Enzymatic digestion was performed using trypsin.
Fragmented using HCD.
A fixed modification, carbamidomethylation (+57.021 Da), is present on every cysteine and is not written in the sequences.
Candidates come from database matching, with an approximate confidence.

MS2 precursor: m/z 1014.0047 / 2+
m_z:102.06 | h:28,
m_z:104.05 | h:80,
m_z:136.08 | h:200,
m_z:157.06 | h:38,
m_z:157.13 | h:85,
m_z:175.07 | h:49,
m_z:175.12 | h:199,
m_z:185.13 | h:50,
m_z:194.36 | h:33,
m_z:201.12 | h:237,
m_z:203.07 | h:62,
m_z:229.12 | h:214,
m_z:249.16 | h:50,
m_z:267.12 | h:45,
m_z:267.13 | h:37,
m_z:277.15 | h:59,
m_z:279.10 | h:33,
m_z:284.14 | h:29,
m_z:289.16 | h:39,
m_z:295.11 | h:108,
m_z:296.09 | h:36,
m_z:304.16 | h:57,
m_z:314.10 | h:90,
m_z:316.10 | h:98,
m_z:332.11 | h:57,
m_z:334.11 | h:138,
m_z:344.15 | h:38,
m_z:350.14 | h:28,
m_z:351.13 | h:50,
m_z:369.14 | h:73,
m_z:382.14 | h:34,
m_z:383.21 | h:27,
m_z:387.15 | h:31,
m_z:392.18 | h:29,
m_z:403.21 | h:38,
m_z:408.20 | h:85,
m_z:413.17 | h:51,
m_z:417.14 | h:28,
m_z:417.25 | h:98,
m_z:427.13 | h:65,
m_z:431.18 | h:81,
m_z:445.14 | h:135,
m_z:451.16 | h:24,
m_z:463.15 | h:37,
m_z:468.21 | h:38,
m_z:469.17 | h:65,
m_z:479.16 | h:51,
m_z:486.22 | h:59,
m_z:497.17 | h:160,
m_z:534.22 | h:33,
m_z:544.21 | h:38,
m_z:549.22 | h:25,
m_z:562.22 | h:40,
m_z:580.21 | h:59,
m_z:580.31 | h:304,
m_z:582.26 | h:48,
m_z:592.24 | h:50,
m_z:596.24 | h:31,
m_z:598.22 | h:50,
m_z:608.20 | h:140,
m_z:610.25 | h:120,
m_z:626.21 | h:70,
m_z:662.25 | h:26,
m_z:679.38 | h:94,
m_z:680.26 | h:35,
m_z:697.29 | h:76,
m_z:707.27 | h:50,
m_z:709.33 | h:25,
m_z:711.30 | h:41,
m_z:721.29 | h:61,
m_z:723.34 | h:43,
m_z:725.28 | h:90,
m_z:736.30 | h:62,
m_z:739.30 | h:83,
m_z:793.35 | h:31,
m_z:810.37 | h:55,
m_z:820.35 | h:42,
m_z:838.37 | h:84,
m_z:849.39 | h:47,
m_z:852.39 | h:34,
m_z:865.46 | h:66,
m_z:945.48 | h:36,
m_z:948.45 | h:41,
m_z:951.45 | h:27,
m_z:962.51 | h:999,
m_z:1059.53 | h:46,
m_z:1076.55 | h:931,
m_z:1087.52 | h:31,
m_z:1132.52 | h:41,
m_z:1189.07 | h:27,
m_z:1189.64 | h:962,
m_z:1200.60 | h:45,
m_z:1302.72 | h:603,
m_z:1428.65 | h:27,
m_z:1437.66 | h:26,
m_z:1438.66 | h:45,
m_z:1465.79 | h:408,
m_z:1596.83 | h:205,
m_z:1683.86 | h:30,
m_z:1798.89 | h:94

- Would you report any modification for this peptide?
  Yes. Mods: deamidation on N3.

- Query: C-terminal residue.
  R, arginine.

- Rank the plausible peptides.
  VEN(+0.98)SMYIINPWVYLER 99%

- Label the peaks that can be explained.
  102.06	immonium E
104.05	immonium M
136.08	immonium Y
175.07	int. N(+0.98)S-CO
175.12	y_1
201.12	a_2
203.07	int. N(+0.98)S
229.12	b_2
249.16	int. YI-CO
267.12	int. MY-CO
277.15	int. YI
284.14	int. PW
295.11	int. MY
304.16	y_2
314.10	int. EN(+0.98)S-H2O
316.10	int. N(+0.98)SM-H2O
332.11	int. EN(+0.98)S
334.11	int. N(+0.98)SM
344.15	b_3
382.14	int. SMY
383.21	int. PWV
408.20	int. MYI
413.17	b_4-H2O
417.25	y_3
431.18	b_4
463.15	int. EN(+0.98)SM
497.17	int. N(+0.98)SMY
534.22	a_5
544.21	b_5-H2O
562.22	b_5
580.31	y_4
679.38	y_5
697.29	a_6
707.27	b_6-H2O
725.28	b_6
810.37	a_7
820.35	b_7-H2O
838.37	b_7
865.46	y_6
945.48	y_7-NH3
951.45	b_8
962.51	y_7
1059.53	y_8-NH3
1076.55	y_8
1189.64	y_9
1302.72	y_10
1465.79	y_11
1596.83	y_12
1683.86	y_13
1798.89	y_14

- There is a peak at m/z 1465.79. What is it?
  The ion y_11 accounts for m/z 1465.79: the last 11 residues (YIINPWVYLER), charge 1+.

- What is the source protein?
  Protein LEG1 homolog (LEG1, Q6P5S2), residues 45 to 60.